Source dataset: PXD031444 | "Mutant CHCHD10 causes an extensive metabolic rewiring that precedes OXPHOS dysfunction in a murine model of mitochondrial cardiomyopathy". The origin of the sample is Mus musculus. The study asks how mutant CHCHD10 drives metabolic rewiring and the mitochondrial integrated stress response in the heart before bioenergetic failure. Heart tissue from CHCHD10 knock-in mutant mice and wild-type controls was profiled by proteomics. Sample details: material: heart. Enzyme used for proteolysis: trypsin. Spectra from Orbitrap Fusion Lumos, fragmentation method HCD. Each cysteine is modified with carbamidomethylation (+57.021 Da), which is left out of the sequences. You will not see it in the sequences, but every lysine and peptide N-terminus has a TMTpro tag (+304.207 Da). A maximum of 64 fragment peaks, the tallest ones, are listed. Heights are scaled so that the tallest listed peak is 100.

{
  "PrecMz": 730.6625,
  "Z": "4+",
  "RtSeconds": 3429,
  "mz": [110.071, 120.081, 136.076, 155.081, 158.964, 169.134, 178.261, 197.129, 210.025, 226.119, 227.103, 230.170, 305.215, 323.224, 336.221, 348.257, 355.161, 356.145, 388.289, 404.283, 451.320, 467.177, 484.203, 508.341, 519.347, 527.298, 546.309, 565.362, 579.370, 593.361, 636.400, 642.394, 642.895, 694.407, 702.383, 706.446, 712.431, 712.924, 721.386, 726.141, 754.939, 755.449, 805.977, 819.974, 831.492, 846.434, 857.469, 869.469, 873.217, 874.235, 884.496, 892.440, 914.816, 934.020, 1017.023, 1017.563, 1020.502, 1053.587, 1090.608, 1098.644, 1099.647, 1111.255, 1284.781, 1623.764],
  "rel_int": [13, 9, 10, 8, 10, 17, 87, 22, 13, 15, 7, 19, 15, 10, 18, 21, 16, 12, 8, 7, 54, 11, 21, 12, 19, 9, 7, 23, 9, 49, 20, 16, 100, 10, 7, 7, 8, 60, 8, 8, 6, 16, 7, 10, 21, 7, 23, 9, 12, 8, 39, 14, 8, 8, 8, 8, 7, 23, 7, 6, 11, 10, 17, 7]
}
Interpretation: VKEGYVPQEEVPVYENK [0.99]
Modifications: only the fixed ones; Error: -0.1 ppm; Share of listed intensity explained: 41%; Species: Mus musculus; Precursor neutral mass: 2918.621 Da
Annotated peaks:
ion	m/z
imm(Y)	136.076
whole tag	305.215
internal PQE	355.161
b1+	404.283
y1+	451.320
internal PQEE	484.203
y6++	527.298
y2+	565.362
b5++	593.361
b6++	642.895
y3+	694.407
b8++	755.449
b9++	819.974
y4+	857.469
b10++	884.496
b11++	934.020
y6+	1053.587
b6+	1284.781